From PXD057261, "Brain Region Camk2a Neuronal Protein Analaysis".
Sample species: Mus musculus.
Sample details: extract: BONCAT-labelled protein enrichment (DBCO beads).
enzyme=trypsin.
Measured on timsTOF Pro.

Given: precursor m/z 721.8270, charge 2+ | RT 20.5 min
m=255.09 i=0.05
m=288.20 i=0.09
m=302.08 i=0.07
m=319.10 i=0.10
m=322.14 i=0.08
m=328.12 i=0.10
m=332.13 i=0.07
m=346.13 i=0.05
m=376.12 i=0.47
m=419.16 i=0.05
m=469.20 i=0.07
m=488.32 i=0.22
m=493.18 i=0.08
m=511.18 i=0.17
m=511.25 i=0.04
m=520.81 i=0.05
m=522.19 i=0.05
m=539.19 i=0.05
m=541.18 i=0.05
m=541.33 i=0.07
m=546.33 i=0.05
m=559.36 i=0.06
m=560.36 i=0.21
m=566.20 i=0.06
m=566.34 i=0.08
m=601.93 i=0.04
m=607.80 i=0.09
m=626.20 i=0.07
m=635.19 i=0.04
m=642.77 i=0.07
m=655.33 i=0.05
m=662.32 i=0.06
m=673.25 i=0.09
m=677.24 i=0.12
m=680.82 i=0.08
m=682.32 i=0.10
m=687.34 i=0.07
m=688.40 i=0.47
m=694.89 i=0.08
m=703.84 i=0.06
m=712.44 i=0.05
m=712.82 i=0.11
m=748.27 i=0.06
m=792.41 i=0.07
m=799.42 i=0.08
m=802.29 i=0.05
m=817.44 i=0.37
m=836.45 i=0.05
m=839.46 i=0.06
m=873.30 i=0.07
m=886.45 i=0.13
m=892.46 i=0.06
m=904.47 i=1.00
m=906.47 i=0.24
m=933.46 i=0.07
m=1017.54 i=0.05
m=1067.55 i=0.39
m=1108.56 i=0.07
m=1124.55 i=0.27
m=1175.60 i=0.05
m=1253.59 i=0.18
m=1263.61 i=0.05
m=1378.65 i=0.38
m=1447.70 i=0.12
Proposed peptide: (ac)-M(ox)EGYSEEASLLR (high)
Modified residues: acetylation on the N-terminus and oxidation on M1
Molecular formula: C60H95N15O24S
Mass error: -0.0 ppm
Backbone bonds with an ion: 9 of 11
Residues the ladder does not order: S9-L10, L11-R12
Fragment ions:
- y2, 288.20
- y4, 488.32
- y5, 559.36
- y6, 688.40
- y7, 817.44
- y8, 904.47
- y9, 1067.55
- y10, 1124.55
- y11, 1253.59
- b2, 319.10
- b3, 376.12
- b4, 539.19
- b5, 626.20
- y7-H2O, 799.42
- y8-H2O, 886.45
- a4, 511.18
- parent-H2O++, 712.82
- internal-SEE, 346.13